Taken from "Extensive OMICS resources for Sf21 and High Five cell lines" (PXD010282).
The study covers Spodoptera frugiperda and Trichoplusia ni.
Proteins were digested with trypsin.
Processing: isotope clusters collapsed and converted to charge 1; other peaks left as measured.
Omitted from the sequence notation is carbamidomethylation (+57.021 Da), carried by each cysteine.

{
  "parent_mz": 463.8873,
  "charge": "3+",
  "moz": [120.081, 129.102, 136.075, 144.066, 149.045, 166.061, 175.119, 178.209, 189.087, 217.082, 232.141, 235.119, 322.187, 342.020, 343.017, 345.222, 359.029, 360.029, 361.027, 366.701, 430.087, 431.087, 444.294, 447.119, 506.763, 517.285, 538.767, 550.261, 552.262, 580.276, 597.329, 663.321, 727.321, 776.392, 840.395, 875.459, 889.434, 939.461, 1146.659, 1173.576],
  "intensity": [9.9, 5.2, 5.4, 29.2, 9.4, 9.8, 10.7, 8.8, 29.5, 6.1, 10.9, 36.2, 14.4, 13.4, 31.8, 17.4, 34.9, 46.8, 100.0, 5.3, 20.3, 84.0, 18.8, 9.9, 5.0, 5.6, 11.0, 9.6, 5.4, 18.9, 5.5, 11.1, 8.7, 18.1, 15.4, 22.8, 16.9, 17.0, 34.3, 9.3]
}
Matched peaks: 175.119 (y1), 322.187 (y2), 580.276 (y4), 727.321 (y5), 840.395 (y6), 939.461 (y7), 538.767 (y8++), 1173.576 (y9), 217.082 (b2), 550.261 (b5), 776.392 (y6-CH4SO), 875.459 (y7-CH4SO), 506.763 (y8-CH4SO++), 189.087 (a2), 120.081 (imm(F))
Assignment: DTPHVIM(+15.99)EEFR
ID confidence: 0.99
Modified residues: oxidation on M7
Monoisotopic mass: 1388.6395 Da
Share of listed intensity explained: 26%
Protein match: RING-type E3 ubiquitin transferase (LOC113493052, A0A7E5VEF0)
Protein's organism: Trichoplusia ni
Precursor neutral mass: 1388.640 Da